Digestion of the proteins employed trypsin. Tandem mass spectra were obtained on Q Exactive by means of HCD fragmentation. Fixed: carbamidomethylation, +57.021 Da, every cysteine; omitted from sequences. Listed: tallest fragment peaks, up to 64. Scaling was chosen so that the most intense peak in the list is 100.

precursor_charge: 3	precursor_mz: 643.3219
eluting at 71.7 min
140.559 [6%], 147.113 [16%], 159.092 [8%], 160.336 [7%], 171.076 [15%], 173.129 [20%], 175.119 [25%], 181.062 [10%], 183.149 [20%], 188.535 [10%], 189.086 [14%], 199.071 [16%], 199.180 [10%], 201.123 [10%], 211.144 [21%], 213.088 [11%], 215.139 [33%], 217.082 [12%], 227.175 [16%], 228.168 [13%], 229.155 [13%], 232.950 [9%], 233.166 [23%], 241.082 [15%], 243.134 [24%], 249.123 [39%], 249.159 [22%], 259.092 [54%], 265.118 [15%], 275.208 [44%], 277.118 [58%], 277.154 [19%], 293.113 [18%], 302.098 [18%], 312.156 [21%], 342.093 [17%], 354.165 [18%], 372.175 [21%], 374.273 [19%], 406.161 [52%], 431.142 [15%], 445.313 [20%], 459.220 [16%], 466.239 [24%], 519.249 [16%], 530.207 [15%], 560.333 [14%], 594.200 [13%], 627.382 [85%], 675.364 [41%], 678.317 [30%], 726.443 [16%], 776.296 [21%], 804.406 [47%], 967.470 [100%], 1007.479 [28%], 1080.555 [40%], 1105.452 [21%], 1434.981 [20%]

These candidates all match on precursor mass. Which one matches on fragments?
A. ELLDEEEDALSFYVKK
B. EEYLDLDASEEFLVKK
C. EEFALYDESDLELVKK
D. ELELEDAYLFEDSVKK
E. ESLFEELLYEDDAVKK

Answer: E, ESLFEELLYEDDAVKK.

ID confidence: 0.99
Identified fragments:
147.11	y_1+
275.21	y_2+
374.27	y_3+
445.31	y_4+
560.33	y_5+
675.36	y_6+
804.41	y_7+
967.47	y_8+
1080.56	y_9+
217.08	b_2+
199.07	b_2-H2O+
312.16	b_3-H2O+
459.22	b_4-H2O+
189.09	a_2+
302.10	internal DDA
354.17	internal EEL-H2O
372.18	internal EEL
406.16	internal FEE
431.14	internal EDDA